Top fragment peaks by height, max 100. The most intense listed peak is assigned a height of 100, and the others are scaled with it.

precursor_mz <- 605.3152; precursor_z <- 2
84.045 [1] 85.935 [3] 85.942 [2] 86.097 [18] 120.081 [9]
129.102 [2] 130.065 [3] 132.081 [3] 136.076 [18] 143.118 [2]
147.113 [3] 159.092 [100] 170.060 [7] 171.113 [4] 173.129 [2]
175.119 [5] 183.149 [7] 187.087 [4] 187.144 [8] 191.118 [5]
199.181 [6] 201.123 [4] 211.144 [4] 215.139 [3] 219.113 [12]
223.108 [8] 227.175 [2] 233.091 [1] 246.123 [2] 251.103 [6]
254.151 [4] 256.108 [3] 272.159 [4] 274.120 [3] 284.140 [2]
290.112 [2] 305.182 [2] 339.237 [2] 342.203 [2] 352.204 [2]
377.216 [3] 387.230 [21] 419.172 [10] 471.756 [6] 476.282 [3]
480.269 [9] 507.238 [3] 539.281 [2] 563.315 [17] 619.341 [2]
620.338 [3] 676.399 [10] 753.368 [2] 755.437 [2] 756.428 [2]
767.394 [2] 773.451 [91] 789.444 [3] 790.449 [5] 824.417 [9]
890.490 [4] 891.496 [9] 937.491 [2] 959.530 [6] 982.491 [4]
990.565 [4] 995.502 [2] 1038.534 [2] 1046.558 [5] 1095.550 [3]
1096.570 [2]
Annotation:
mz,ion
175.119,y1 +R
377.216,y3 +TT
476.282,y4 +V
563.315,y5 +S
676.399,y6 +L
773.451,y7 +P
387.230,y7++
959.530,y8 +W
480.269,y8++
1046.558,y9 +S
251.103,b2 +YS
755.437,y7-H2O
756.428,y7-NH3
471.756,y8-NH3++
233.091,b2-H2O
419.172,b3-H2O
223.108,a2
173.129,int LS-CO
183.149,int PL-CO
201.123,int LS
211.144,int PL
246.123,int SW-CO
256.108,int SW-H2O
274.120,int SW
284.140,int WP
86.097,immonium L/I
136.076,immonium Y
159.092,immonium W
Best hit: YSWPLSVTTR [99%]
Modified residues: none
Chemical formula: C56H84N14O16
Monoisotopic mass: 1208.6190 Da
Mass error: -2.6 ppm
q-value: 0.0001
Protein match: Uncharacterized protein (PSYICH_LOCUS8518, A0A9P0GG61)
Location: 326-335
Observed mass: 1208.616 Da
Order not shown by the fragments: none

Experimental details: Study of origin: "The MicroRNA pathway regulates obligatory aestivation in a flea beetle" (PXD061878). Biological source: Psylliodes chrysocephalus. The sample: material: whole body, adult females (pool of 4). Cleaved with trypsin. Spectra were acquired by HCD fragmentation; the instrument was Q Exactive.